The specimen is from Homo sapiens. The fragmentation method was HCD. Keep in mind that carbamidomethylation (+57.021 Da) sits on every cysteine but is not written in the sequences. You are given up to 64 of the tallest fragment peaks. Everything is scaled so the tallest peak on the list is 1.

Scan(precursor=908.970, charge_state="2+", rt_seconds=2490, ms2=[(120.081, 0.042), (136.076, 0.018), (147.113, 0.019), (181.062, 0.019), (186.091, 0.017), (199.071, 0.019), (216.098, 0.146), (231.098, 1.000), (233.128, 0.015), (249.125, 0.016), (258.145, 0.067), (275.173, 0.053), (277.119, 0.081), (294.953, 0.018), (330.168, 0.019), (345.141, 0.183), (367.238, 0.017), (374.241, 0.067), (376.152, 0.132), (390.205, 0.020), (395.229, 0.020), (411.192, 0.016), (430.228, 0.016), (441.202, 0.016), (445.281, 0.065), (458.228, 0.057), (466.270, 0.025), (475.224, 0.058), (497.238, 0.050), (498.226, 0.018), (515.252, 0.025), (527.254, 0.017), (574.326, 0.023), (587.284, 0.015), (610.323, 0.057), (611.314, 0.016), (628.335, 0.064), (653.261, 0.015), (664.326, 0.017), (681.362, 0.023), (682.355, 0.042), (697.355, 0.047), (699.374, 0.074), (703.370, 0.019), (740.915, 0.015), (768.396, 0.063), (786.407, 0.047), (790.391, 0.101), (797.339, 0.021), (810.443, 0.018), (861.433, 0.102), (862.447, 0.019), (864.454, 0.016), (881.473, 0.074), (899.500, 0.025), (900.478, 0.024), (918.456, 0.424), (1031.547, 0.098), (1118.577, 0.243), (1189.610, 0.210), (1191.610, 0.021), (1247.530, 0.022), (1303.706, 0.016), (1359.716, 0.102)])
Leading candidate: SQEIGLASLGASEEAVQK
ID confidence: very high
Also possible: none in contention
Modifications: none
Elemental formula: C76H129N21O30
Intensity explained: 59%
Source protein: Tryptophan 5-hydroxylase 1 (TPH1, P17752)
Protein positions: 290-307
Protein's organism: Homo sapiens
Precursor neutral mass: 1815.925 Da
Residues the ladder does not order: S1-Q2
Assignments: y1 (147.113), b2-NH3 (199.071), b2 (216.098), y2-NH3 (258.145), y2 (275.173), b3 (345.141), y3 (374.241), b4-NH3 (441.202), y4 (445.281), b4 (458.228), b5-H2O (497.238), b5-NH3 (498.226), b5 (515.252), y5 (574.326), b6-H2O (610.323), b6-NH3 (611.314), b6 (628.335), b7-H2O (681.362), b7-NH3 (682.355), b7 (699.374), y6 (703.370), b8-H2O (768.396), b8 (786.407), y7 (790.391), y8 (861.433), b9-H2O (881.473), b9 (899.500), precursor-NH3^2 (900.478), y9 (918.456), y10 (1031.547), y11 (1118.577), y12 (1189.610), y14 (1359.716)